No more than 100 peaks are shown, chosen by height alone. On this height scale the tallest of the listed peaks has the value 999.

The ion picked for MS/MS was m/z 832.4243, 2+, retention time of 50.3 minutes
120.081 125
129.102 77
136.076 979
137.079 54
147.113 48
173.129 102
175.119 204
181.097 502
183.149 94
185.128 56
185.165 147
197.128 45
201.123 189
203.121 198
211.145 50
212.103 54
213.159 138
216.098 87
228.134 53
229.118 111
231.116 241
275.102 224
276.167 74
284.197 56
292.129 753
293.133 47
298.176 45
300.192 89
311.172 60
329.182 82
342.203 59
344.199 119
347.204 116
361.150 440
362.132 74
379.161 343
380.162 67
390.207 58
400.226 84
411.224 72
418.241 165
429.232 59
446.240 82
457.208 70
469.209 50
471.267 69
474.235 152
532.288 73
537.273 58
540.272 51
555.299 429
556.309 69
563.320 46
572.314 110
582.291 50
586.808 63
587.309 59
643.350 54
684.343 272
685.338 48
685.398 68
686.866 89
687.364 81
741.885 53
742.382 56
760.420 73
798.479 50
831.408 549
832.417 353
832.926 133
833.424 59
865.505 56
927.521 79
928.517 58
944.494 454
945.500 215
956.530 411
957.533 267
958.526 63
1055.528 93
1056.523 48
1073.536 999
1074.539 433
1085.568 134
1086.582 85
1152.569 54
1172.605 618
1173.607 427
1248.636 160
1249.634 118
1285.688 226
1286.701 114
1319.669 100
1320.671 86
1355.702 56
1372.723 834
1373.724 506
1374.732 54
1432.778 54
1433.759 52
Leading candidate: YQSLVELFEHAATR (confidence 0.99)
Elemental formula: C75H114N20O23
Theoretical neutral mass: 1662.8366 Da
Precursor error: -1.5 ppm
Bonds covered: 11 of 13
Measured neutral mass: 1662.834 Da
Residues the ladder does not order: Y1-Q2, L7-F8
Peaks accounted for:
ion	m/z
F immonium	120.081
Y immonium	136.076
Y immonium isotope	137.079
internal-SL-CO	173.129
y1	175.119
internal-LV-CO	185.165
internal-SL	201.123
internal-LV	213.159
internal-QS	216.098
internal-VE	229.118
b2-NH3	275.102
y2	276.167
b2	292.129
b2 isotope	293.133
internal-SLV	300.192
internal-QSL-H2O	311.172
internal-QSL	329.182
internal-LVE	342.203
y3	347.204
b3-H2O	361.150
b3-NH3	362.132
b3	379.161
b3 isotope	380.162
y4-H2O	400.226
y4	418.241
internal-SLVE	429.232
b4-H2O	474.235
y9 2+	537.273
y5	555.299
y10 2+	586.808
y10 2+ isotope	587.309
y11 2+	643.350
y6	684.343
y12 2+	686.866
y12 2+ isotope	687.364
y13-H2O 2+	741.885
y13-NH3 2+	742.382
y8	944.494
y8 isotope	945.500
y9-H2O	1055.528
y9-H2O isotope	1056.523
y9	1073.536
y9 isotope	1074.539
y10	1172.605
y10 isotope	1173.607
y11	1285.688
y11 isotope	1286.701
y12-NH3	1355.702
y12	1372.723
y12 isotope	1373.724
y12 2nd isotope	1374.732

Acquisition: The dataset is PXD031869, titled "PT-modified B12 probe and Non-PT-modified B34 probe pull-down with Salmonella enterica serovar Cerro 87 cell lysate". Species sampled: Salmonella enterica subsp. enterica serovar Cerro. Sample conditions: strain: Cerro 87; material: cell lysate pull-down; medium: LB; treatment: PT-modified DNA probe B12 pull-down. Digestion enzyme: trypsin. Instrument = Q Exactive.